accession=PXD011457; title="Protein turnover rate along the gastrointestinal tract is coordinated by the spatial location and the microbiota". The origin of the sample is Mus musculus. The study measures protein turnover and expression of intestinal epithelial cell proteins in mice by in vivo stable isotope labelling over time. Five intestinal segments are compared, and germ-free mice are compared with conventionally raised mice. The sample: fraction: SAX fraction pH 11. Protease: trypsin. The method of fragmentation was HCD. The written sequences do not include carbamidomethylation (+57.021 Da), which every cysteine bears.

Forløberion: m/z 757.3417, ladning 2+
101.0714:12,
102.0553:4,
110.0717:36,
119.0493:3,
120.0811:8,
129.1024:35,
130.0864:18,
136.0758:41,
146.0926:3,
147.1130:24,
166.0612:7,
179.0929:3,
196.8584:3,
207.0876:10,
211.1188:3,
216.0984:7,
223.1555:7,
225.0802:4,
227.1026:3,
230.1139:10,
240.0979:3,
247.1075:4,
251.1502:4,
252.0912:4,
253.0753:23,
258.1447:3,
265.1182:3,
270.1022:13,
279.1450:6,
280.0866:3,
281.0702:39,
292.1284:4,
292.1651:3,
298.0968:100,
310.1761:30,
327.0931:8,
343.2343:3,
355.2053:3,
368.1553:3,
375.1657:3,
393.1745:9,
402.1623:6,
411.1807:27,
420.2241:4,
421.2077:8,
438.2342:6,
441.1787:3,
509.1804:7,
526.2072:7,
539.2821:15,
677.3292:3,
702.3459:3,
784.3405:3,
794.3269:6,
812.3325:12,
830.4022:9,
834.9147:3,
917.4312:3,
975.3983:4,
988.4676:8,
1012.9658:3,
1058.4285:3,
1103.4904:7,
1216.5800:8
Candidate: CHLDASGAYTQYK - near certain
PTMs: only the fixed ones; Elemental formula: C65H96N18O22S; Precursor error: +1.4 ppm; Explained intensity: 75%; Protein: Integrin beta-4 (Itgb4, A2A863); Protein's organism: Mus musculus; Measured neutral mass: 1512.669 Da; Residues whose order the peaks leave open: G7-A8
Fragment matches:
mz,ion
101.07,Q immonium
110.07,H immonium
129.10,y_1-H2O
130.09,y_1-NH3
136.08,Y immonium
147.11,y_1
216.10,ASG internal
223.16,HL-CO internal
230.11,TQ internal
247.11,YT-H2O internal
251.15,HL internal
265.12,YT internal
270.10,a_2
280.09,b_2-H2O
292.13,QY internal
292.17,y_2-H2O
298.10,b_2
310.18,y_2
393.17,b_3-H2O
411.18,b_3
420.22,y_3-H2O
421.21,y_3-NH3
438.23,y_3
526.21,b_4
539.28,y_4
677.33,y_12++
702.35,y_5
784.34,a_8
794.33,b_8-H2O
812.33,b_8
830.40,y_7
917.43,y_8
975.40,b_9
988.47,y_9
1058.43,b_10-H2O
1103.49,y_10
1216.58,y_11